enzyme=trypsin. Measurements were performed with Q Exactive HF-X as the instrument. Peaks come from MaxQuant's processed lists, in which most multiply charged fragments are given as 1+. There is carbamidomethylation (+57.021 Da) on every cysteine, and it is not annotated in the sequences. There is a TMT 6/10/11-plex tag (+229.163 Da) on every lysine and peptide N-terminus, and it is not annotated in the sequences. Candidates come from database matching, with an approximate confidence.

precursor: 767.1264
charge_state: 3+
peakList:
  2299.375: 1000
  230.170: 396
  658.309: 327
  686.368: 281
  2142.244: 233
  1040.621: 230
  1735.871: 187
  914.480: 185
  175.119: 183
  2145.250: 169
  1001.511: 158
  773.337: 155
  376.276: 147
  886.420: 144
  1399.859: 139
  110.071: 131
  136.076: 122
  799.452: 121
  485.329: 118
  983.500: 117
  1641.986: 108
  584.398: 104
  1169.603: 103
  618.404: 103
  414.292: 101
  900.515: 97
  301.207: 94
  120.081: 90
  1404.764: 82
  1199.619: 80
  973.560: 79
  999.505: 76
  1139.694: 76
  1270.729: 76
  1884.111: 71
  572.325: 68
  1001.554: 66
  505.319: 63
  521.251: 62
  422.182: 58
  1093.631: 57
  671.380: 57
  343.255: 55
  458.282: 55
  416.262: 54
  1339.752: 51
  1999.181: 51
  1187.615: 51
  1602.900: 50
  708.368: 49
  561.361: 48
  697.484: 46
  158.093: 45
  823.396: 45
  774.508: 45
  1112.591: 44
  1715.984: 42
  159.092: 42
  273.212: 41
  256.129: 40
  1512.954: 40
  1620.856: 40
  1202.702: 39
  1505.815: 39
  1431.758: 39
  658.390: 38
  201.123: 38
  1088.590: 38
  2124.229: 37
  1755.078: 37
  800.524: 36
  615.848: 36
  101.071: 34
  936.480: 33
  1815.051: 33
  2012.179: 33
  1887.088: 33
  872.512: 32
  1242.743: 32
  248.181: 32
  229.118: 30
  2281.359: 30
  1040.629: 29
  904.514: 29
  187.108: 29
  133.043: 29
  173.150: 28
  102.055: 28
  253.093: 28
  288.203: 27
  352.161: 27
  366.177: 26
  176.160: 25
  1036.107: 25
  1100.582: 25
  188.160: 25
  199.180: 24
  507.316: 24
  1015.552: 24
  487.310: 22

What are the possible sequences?
ALAVLTEKDLELEQLR
Chance of being right: 99%
Other possibilities: none

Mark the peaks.
mz,ion
175.119,y1
288.203,y2
416.262,y3
658.390,y5
900.515,y7
1015.552,y8
1602.900,y11
1715.984,y12
1815.051,y13
1999.181,y15
301.207,b1
414.292,b2
485.329,b3
584.398,b4
697.484,b5
1399.859,b9
1512.954,b10
1641.986,b11
1755.078,b12
1884.111,b13
2012.179,b14
158.093,y1-NH3
273.212,a1
2299.375,precursor
101.071,imm(Q)
102.055,imm(E)
230.170,tag ion